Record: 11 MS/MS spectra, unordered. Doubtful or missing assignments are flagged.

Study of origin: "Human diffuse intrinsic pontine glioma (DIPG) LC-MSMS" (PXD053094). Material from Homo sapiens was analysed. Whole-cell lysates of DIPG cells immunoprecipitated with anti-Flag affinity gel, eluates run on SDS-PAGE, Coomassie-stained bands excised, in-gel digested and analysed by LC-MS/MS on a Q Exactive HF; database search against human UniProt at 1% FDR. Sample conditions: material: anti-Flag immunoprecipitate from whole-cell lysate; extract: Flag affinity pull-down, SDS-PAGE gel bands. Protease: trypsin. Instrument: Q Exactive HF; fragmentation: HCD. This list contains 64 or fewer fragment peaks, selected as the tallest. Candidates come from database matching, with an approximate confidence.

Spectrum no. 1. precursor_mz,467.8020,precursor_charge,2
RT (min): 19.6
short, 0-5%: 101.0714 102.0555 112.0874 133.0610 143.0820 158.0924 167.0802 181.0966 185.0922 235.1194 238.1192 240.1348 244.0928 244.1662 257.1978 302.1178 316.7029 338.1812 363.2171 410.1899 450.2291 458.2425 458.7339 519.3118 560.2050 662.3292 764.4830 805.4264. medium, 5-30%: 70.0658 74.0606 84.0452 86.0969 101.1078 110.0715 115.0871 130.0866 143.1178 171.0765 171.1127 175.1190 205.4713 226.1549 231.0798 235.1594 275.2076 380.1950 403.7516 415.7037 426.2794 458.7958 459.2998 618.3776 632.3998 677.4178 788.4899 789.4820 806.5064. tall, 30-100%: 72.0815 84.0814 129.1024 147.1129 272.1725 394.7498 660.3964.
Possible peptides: no peptide assigned

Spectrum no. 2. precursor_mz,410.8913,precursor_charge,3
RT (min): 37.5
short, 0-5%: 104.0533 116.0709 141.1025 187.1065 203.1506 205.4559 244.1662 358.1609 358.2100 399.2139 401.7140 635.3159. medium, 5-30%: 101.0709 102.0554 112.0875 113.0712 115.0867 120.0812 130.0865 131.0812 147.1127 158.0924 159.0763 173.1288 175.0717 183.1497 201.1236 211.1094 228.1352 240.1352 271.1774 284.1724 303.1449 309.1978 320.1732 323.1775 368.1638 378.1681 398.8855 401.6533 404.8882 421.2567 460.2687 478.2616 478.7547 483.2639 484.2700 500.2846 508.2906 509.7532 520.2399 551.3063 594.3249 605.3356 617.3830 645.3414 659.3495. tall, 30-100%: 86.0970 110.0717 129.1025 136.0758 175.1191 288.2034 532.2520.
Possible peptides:
1. EKQTVHSVFR - likely
Explained peaks: y1+ (175.1191), y3+ (421.2567), y4+ (508.2906), y5+ (645.3414), y5++ (323.1775), y9++ (551.3063), y1-NH3+ (158.0924), y8-H2O++ (478.2616), y8-NH3++ (478.7547), b2-H2O+ (240.1352), a1+ (102.0554), a3+ (358.2100), precursor-H2O+++ (404.8882), Imm-Q (101.0709), Imm-H (110.0717), Imm-R-NH3 (112.0875), Imm-F (120.0812)

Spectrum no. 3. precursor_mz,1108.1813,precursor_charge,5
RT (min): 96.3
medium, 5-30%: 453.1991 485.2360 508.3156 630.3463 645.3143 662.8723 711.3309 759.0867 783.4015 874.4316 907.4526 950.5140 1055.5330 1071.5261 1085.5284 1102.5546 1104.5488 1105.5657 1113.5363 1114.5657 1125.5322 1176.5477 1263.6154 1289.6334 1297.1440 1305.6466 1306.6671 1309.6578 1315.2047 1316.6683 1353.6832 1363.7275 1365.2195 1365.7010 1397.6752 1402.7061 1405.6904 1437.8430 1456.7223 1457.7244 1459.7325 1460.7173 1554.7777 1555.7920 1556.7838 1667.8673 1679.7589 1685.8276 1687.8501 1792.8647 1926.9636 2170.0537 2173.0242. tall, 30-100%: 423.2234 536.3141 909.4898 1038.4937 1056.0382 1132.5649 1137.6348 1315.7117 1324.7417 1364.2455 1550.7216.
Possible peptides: unknown

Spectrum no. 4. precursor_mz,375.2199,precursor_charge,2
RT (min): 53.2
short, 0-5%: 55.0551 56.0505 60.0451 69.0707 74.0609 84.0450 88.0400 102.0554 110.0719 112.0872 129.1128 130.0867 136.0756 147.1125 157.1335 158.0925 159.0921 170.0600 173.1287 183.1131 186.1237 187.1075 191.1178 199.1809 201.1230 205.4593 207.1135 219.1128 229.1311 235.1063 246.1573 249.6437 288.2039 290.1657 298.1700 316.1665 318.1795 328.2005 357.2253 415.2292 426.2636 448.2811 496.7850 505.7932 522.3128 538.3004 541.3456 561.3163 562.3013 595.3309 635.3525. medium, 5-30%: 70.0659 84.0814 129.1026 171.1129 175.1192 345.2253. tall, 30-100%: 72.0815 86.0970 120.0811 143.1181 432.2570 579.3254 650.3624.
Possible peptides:
1. VAFSVAR - very likely
Explained peaks: y1+ (175.1192), y2+ (246.1573), y3+ (345.2253), y4+ (432.2570), y5+ (579.3254), y5++ (290.1657), y6+ (650.3624), b2+ (171.1129), b3+ (318.1795), y1-NH3+ (158.0925), y2-NH3+ (229.1311), y3-NH3+ (328.2005), y4-NH3+ (415.2292), y5-H2O+ (561.3163), y5-NH3+ (562.3013), a2+ (143.1181), SV internal (187.1075), AF-CO internal (191.1178), FS-CO internal (207.1135), AF internal (219.1128), FS internal (235.1063), Imm-S (60.0451), Imm-V (72.0815), Imm-R-NH3 (112.0872), Imm-F (120.0811), Imm-R (129.1128)

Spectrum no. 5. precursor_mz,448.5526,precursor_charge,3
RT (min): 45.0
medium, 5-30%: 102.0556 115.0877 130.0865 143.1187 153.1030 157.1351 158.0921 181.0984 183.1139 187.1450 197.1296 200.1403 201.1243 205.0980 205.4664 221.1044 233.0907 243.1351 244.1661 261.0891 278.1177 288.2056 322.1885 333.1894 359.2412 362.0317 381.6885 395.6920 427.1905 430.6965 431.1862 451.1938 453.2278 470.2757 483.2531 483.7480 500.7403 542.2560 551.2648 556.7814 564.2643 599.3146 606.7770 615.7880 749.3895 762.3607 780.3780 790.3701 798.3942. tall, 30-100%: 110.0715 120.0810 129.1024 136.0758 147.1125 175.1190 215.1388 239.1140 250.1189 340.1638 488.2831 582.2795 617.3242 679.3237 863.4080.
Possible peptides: no reliable match

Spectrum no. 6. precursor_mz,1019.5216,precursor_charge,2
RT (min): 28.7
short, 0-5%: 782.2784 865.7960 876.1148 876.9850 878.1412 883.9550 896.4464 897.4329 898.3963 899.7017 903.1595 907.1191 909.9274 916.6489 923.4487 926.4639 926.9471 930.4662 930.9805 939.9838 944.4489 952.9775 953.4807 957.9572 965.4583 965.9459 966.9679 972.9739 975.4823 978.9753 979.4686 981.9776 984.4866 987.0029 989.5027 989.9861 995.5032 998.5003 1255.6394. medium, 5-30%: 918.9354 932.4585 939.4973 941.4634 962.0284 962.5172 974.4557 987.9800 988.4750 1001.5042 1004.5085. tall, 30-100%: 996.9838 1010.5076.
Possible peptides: no confident match

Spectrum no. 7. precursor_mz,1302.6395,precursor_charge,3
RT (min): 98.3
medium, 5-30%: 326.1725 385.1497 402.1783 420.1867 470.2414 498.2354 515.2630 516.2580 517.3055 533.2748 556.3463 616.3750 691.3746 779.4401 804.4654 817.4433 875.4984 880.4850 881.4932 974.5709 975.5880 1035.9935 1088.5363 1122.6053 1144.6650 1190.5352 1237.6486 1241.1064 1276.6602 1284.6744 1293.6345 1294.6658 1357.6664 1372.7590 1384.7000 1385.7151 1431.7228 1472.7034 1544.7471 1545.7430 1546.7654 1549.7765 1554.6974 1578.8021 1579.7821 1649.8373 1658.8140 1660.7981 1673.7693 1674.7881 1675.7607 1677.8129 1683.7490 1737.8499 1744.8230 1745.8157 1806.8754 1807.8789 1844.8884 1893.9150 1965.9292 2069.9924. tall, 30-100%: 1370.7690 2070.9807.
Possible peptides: no peptide assigned

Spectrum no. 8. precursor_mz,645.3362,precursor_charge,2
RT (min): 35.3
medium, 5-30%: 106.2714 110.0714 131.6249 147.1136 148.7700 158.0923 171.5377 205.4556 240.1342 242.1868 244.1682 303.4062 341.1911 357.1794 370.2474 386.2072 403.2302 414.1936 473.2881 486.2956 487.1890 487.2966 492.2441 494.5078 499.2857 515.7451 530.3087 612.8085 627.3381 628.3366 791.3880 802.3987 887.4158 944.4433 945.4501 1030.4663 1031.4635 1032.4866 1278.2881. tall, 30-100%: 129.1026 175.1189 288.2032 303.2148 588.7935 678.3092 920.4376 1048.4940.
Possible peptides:
1. IKQELGEESTR - very likely
Explained peaks: y1+ (175.1189), y4+ (492.2441), y6+ (678.3092), y7+ (791.3880), y8+ (920.4376), y9+ (1048.4940), y10++ (588.7935), b2+ (242.1868), b3+ (370.2474), b4+ (499.2857), y1-NH3+ (158.0923), y9-H2O+ (1030.4663), y9-NH3+ (1031.4635), y9-H2O++ (515.7451), KQE internal (386.2072)

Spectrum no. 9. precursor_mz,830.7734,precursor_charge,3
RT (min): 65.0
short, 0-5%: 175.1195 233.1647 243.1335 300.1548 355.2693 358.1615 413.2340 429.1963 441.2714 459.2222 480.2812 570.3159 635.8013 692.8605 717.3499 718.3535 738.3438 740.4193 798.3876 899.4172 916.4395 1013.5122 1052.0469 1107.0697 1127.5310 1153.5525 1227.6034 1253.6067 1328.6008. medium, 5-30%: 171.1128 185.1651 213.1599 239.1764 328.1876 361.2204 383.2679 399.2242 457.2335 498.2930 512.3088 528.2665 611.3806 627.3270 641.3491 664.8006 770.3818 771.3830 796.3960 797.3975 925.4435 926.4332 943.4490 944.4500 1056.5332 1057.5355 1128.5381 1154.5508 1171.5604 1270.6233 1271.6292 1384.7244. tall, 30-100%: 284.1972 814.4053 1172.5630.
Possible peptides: unknown

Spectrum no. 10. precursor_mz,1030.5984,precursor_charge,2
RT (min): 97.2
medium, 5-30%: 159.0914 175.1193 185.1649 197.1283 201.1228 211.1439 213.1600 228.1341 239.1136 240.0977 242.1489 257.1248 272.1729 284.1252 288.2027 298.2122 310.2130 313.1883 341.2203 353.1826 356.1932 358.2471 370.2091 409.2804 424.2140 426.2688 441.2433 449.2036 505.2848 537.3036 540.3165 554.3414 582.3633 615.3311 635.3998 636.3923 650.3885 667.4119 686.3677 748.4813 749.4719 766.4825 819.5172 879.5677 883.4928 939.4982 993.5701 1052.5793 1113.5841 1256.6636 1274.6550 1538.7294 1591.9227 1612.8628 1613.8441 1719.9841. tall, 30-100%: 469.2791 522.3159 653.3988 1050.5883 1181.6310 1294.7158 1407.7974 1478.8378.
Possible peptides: none found

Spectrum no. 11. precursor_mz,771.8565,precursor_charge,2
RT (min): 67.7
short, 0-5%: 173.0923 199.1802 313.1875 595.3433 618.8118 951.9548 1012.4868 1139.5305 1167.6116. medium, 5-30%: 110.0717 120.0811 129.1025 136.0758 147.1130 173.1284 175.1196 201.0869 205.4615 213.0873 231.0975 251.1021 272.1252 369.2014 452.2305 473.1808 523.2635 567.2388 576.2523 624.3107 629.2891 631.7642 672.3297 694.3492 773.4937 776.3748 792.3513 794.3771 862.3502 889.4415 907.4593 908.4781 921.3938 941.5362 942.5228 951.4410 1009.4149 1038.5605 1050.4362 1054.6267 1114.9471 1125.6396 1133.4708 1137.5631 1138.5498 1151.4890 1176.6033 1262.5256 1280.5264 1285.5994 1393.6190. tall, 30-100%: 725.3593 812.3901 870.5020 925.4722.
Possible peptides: not identified